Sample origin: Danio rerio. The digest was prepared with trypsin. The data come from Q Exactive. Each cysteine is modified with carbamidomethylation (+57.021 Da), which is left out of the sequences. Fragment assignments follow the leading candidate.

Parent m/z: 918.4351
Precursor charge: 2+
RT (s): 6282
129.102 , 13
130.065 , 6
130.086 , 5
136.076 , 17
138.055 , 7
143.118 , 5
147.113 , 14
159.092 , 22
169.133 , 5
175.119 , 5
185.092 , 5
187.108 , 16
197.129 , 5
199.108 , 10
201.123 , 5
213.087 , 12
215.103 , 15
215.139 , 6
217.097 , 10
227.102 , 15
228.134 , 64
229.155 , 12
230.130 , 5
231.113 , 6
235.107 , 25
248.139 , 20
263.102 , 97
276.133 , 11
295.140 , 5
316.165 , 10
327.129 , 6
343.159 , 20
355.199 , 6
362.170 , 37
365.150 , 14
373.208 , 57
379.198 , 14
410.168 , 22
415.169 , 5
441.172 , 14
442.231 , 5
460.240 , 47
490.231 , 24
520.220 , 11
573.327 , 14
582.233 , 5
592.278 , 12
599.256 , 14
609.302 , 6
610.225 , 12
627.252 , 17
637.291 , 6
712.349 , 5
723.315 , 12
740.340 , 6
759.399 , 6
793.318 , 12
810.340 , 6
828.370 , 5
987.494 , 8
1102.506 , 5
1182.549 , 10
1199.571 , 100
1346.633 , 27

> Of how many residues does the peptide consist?
It has 15 residues.

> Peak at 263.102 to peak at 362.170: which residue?
For a gap of 99.068, the match is valine (V), with residue mass 99.068.

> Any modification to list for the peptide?
No, none.

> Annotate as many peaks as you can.
y1 +K (147.113), y3 +PE (373.208), y4 +S (460.240), y5 +L (573.327), y6 +W (759.399), y8 +NN (987.494), y9 +D (1102.506), y10 +P (1199.571), y11 +F (1346.633), b2 +FD (263.102), b3 +V (362.170), b4 +Q (490.231), b5 +F (637.291), y1-H2O (129.102), y1-NH3 (130.086), y3-H2O (355.199), y4-H2O (442.231), y10-NH3 (1182.549), a2 (235.107), a5 (609.302), SP internal (185.092), DV-CO internal (187.108), PE-CO internal (199.108), LS internal (201.123), PD internal (213.087), DV internal (215.103), PE internal (227.102), VQ internal (228.134), QF-CO internal (248.139), QF internal (276.133), PDN internal (327.129), DVQ internal (343.159), NNW internal (415.169), PDNN internal (441.172), PDNNW internal (627.252), PDNNWL internal (740.340), immonium W (159.092)

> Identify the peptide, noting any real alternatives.
FDVQFPDNNWLSPEK
ID confidence: secure

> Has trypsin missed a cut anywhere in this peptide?
Zero.

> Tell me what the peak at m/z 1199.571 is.
The peak at m/z 1199.571 is y10: the last 10 residues (PDNNWLSPEK), charge 1+.

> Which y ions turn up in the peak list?
y1, y3, y4, y5, y6, y8, y9, y10 and y11.